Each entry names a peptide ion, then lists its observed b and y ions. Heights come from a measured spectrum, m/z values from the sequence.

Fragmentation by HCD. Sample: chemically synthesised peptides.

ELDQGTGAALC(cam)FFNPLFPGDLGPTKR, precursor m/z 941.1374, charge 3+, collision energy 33
175.119 : 82 "y_1+"
243.134 : 70 "b_2+"
303.214 : 15 "y_2+"
336.214 : 15 "y_6++"
358.161 : 36 "b_3+"
422.238 : 13 "y_8++"
470.764 : 264 "y_9++"
486.219 : 21 "b_4+"
501.314 : 50 "y_4+"
543.241 : 12 "b_5+"
544.298 : 107 "y_10++"
558.336 : 121 "y_5+"
644.289 : 20 "b_6+"
649.367 : 68 "y_12++"
671.420 : 299 "y_6+"
706.388 : 17 "y_13++"
772.347 : 23 "b_8+"
786.447 : 41 "y_7+"
843.468 : 65 "y_8+"
853.457 : 14 "y_15++"
933.472 : 28 "y_16++"
940.521 : 999 "y_9+"
956.468 : 27 "b_10+"
990.014 : 37 "y_17++"
1025.533 : 47 "y_18++"
1087.589 : 251 "y_10+"
1089.562 : 75 "y_20++"
1116.499 : 20 "b_11+"
1140.086 : 21 "y_21++"
1168.596 : 55 "y_22++"
1200.674 : 51 "y_11+"
1232.626 : 18 "y_23++"
1297.726 : 367 "y_12+"
1411.769 : 104 "y_13+"
1524.679 : 15 "b_14+"
1558.838 : 50 "y_14+"
1705.906 : 33 "y_15+"

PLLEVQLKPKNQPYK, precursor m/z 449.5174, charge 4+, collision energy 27
147.113 : 232 "y_1+"
211.144 : 523 "b_2+"
310.176 : 59 "y_2+"
324.228 : 107 "b_3+"
389.216 : 59 "y_6++"
407.229 : 427 "y_3+"
437.743 : 408 "y_7++"
448.266 : 287 "y_11+++"
453.271 : 463 "b_4+"
491.280 : 88 "y_12+++"
501.790 : 199 "y_8++"
528.975 : 999 "y_13+++"
535.287 : 74 "y_4+"
552.339 : 187 "b_5+"
558.332 : 280 "y_9++"
566.670 : 485 "y_14+++"
622.362 : 260 "y_10++"
671.896 : 641 "y_11++"
680.398 : 70 "b_6+"
736.417 : 725 "y_12++"
792.959 : 144 "y_13++"
793.482 : 143 "b_7+"
874.478 : 199 "y_7+"

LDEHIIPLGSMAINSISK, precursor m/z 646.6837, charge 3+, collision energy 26
147.113 : 37 "y_1+"
229.118 : 12 "b_2+"
234.145 : 144 "y_2+"
331.198 : 21 "y_6++"
347.229 : 17 "y_3+"
361.198 : 32 "b_6++"
366.716 : 23 "y_7++"
409.724 : 310 "b_7++"
432.236 : 128 "y_8++"
434.261 : 79 "y_4+"
466.266 : 55 "b_8++"
475.752 : 20 "y_9++"
494.777 : 83 "b_9++"
538.293 : 212 "b_10++"
548.304 : 384 "y_5+"
603.813 : 70 "b_11++"
608.304 : 256 "b_5+"
609.332 : 236 "y_12++"
639.332 : 114 "b_12++"
661.388 : 735 "y_6+"
665.874 : 14 "y_13++"
695.874 : 21 "b_13++"
721.388 : 688 "b_6+"
732.425 : 999 "y_7+"
752.895 : 9 "b_14++"
796.411 : 26 "b_15++"
818.441 : 55 "b_7+"
863.466 : 234 "y_8+"
931.525 : 148 "b_8+"
950.498 : 111 "y_9+"
988.546 : 138 "b_9+"
1007.519 : 335 "y_10+"
1075.578 : 266 "b_10+"
1120.603 : 29 "y_11+"
1206.619 : 26 "b_11+"
1217.656 : 10 "y_12+"
1277.656 : 51 "b_12+"

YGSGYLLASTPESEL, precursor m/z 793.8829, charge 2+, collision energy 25
132.102 : 69 "y_1+"
221.092 : 13 "b_2+"
261.145 : 48 "y_2+"
308.124 : 30 "b_3+"
348.177 : 90 "y_3+"
365.146 : 32 "b_4+"
477.219 : 20 "y_4+"
528.209 : 72 "b_5+"
574.272 : 999 "y_5+"
641.293 : 152 "b_6+"
675.320 : 273 "y_6+"
754.377 : 251 "b_7+"
762.352 : 94 "y_7+"
825.414 : 238 "b_8+"
833.389 : 221 "y_8+"
912.446 : 52 "b_9+"
946.473 : 88 "y_9+"
1013.494 : 101 "b_10+"
1059.557 : 46 "y_10+"
1239.589 : 94 "b_12+"
1326.621 : 50 "b_13+"
1455.664 : 50 "b_14+"

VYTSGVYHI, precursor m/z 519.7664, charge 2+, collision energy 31
132.102 : 27 "y_1+"
263.139 : 380 "b_2+"
269.161 : 670 "y_2+"
364.187 : 60 "b_3+"
432.224 : 313 "y_3+"
508.240 : 44 "b_5+"
531.293 : 43 "y_4+"
588.314 : 194 "y_5+"
675.346 : 340 "y_6+"
776.394 : 999 "y_7+"
939.457 : 210 "y_8+"

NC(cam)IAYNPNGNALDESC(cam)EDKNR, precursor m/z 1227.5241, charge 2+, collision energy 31
175.119 : 120 "y_1+"
275.081 : 999 "b_2+"
289.162 : 156 "y_2+"
388.165 : 792 "b_3+"
417.257 : 398 "y_3+"
459.202 : 659 "b_4+"
532.284 : 144 "y_4+"
622.265 : 133 "b_5+"
736.308 : 113 "b_6+"
821.357 : 102 "y_6+"
859.874 : 369 "y_15++"
908.389 : 339 "y_7+"
916.895 : 211 "y_16++"
998.427 : 87 "y_17++"
1033.945 : 106 "y_18++"
1037.432 : 462 "y_8+"
1152.459 : 266 "y_9+"
1265.543 : 181 "y_10+"
1336.580 : 170 "y_11+"
1507.644 : 182 "y_13+"
1718.740 : 680 "y_15+"
1832.783 : 204 "y_16+"

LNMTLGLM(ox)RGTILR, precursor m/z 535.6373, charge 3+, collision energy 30
175.119 : 143 "y_1+"
228.134 : 476 "b_2+"
288.203 : 21 "y_2+"
358.232 : 14 "y_6++"
359.175 : 27 "b_3+"
431.750 : 16 "y_7++"
488.292 : 41 "y_8++"
516.803 : 413 "y_9++"
559.356 : 38 "y_5+"
573.345 : 507 "y_10++"
623.869 : 537 "y_11++"
630.328 : 13 "b_6+"
689.389 : 999 "y_12++"
715.897 : 26 "b_13++"
746.410 : 595 "y_13++"
890.447 : 19 "b_8+"

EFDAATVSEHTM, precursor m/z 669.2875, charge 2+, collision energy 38
150.058 : 50 "y_1+"
251.106 : 184 "y_2+"
277.118 : 116 "b_2+"
388.165 : 999 "y_3+"
392.145 : 255 "b_3+"
463.182 : 66 "b_4+"
517.208 : 123 "y_4+"
534.219 : 23 "b_5+"
604.240 : 431 "y_5+"
703.308 : 191 "y_6+"
804.356 : 233 "y_7+"
821.368 : 19 "b_8+"
875.393 : 150 "y_8+"
946.430 : 70 "y_9+"
1061.457 : 74 "y_10+"

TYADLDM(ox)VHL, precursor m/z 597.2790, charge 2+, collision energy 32
132.102 : 258 "y_1+"
265.118 : 724 "b_2+"
269.161 : 720 "y_2+"
336.155 : 61 "b_3+"
368.229 : 192 "y_3+"
451.182 : 75 "b_4+"
515.265 : 108 "y_4+"
630.292 : 266 "y_5+"
743.376 : 245 "y_6+"
858.403 : 334 "y_7+"
929.440 : 999 "y_8+"

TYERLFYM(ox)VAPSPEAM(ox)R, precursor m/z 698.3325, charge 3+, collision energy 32
175.119 : 34 "y_1+"
265.118 : 39 "b_2+"
310.147 : 134 "y_5++"
393.191 : 36 "y_3+"
402.189 : 107 "y_7++"
487.242 : 174 "y_9++"
487.243 : 174 "b_7++"
550.262 : 30 "b_4+"
560.760 : 412 "y_10++"
560.760 : 412 "b_8++"
610.294 : 30 "b_9++"
619.287 : 183 "y_5+"
663.346 : 29 "b_5+"
706.319 : 80 "y_6+"
803.372 : 999 "y_7+"
810.414 : 313 "b_6+"
874.409 : 98 "y_8+"
973.477 : 340 "y_9+"
973.478 : 340 "b_7+"
1120.513 : 268 "y_10+"
1120.513 : 268 "b_8+"
1219.582 : 42 "b_9+"
1290.619 : 65 "b_10+"

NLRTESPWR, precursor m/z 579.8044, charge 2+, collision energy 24
175.119 : 693 "y_1+"
228.134 : 117 "b_2+"
458.251 : 177 "y_3+"
545.283 : 890 "y_4+"
614.326 : 999 "b_5+"
701.358 : 195 "b_6+"
775.373 : 408 "y_6+"
984.490 : 681 "b_8+"

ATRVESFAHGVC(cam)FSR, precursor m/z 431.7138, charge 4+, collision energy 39
165.100 : 23 "b_3++"
173.092 : 66 "b_2+"
175.119 : 676 "y_1+"
262.151 : 193 "y_2+"
285.129 : 17 "y_4++"
329.193 : 213 "b_3+"
409.219 : 188 "y_3+"
428.262 : 77 "b_4+"
431.703 : 307 "y_7++"
467.222 : 23 "y_8++"
500.254 : 41 "b_9++"
528.765 : 84 "b_10++"
540.756 : 26 "y_9++"
557.304 : 93 "b_5+"
569.250 : 313 "y_4+"
578.299 : 14 "b_11++"
584.272 : 19 "y_10++"
644.336 : 50 "b_6+"
668.318 : 178 "y_5+"
725.340 : 999 "y_6+"
791.405 : 266 "b_7+"
862.399 : 233 "y_7+"
933.436 : 48 "y_8+"

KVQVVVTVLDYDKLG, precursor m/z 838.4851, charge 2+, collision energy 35
189.123 : 329 "y_2+"
228.171 : 398 "b_2+"
317.218 : 925 "y_3+"
356.229 : 825 "b_3+"
432.245 : 433 "y_4+"
455.298 : 904 "b_4+"
512.271 : 379 "y_9++"
554.366 : 944 "b_5+"
595.309 : 315 "y_5+"
653.434 : 999 "b_6+"
710.336 : 185 "y_6+"
754.482 : 510 "b_7+"
800.969 : 268 "b_14++"
823.420 : 295 "y_7+"
853.551 : 767 "b_8+"
1023.536 : 259 "y_9+"
1081.662 : 369 "b_10+"
1122.604 : 273 "y_10+"
1221.672 : 234 "y_11+"
1359.752 : 159 "b_12+"